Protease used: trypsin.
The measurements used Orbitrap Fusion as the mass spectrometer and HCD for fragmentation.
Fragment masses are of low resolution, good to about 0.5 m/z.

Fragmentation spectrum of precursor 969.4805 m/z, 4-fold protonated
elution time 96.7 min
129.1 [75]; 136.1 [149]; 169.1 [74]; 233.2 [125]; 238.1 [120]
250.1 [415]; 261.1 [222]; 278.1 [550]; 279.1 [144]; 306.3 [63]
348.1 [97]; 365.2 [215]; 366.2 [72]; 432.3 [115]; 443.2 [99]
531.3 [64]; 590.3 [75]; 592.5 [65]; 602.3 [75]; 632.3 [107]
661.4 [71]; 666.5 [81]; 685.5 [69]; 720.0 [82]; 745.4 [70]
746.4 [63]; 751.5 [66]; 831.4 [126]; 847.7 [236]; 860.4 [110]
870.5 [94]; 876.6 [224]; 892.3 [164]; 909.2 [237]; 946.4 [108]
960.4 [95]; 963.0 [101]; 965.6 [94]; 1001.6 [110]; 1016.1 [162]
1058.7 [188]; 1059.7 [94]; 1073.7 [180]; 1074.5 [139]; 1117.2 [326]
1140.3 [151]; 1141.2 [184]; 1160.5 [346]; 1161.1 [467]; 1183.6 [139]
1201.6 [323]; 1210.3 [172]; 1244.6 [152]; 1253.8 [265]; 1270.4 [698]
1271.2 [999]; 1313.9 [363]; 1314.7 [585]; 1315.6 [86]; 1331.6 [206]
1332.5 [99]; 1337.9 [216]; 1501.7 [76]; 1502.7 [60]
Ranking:
* LDLEEKEGSLSPASVSSDTLSDLGISGLQDGLAFHMR, very strong
Modified residues: none; Error: -0.3 ppm; Intensity explained: 36%; Cleavages seen: 19 of 36; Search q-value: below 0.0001; Species: Mus musculus; Observed mass: 3873.893 Da; Order taken from the database: L1-K6, E7-S9, L10-S11, P12-A13, S17-D18, S21-L23, G24-I25, G27-Q29, G31-L32, M36-R37
Ion assignments:
129.1 [75] <?>; 136.1 [149] <?>; 169.1 [74] <?>; 233.2 [125] <?>; 238.1 [120] <?>
250.1 [415] <?>; 261.1 [222] <?>; 278.1 [550] <?>; 279.1 [144] <?>; 306.3 [63] <y2>
348.1 [97] <?>; 365.2 [215] <b6^2+>; 366.2 [72] <?>; 432.3 [115] <?>; 443.2 [99] <y3>
531.3 [64] <?>; 590.3 [75] <y4>; 592.5 [65] <?>; 602.3 [75] <?>; 632.3 [107] <?>
661.4 [71] <y5>; 666.5 [81] <y12^2+>; 685.5 [69] <b13^2+>; 720.0 [82] <?>; 745.4 [70] <?>
746.4 [63] <?>; 751.5 [66] <y14^2+>; 831.4 [126] <y7>; 847.7 [236] <?>; 860.4 [110] <?>
870.5 [94] <?>; 876.6 [224] <?>; 892.3 [164] <y26^3+>; 909.2 [237] <y17^2+>; 946.4 [108] <y8>
960.4 [95] <?>; 963.0 [101] <?>; 965.6 [94] <y18^2+>; 1001.6 [110] <b9>; 1016.1 [162] <y19^2+>
1058.7 [188] <?>; 1059.7 [94] <?>; 1073.7 [180] <y20^2+ or b21^2+>; 1074.5 [139] <?>; 1117.2 [326] <y21^2+>
1140.3 [151] <?>; 1141.2 [184] <?>; 1160.5 [346] <y22^2+>; 1161.1 [467] <?>; 1183.6 [139] <b11-18>
1201.6 [323] <b11>; 1210.3 [172] <y23^2+>; 1244.6 [152] <y11>; 1253.8 [265] <y24^2+>; 1270.4 [698] <?>
1271.2 [999] <?>; 1313.9 [363] <?>; 1314.7 [585] <?>; 1315.6 [86] <?>; 1331.6 [206] <y12>
1332.5 [99] <y12 isotope>; 1337.9 [216] <y26^2+>; 1501.7 [76] <y14>; 1502.7 [60] <y14 isotope>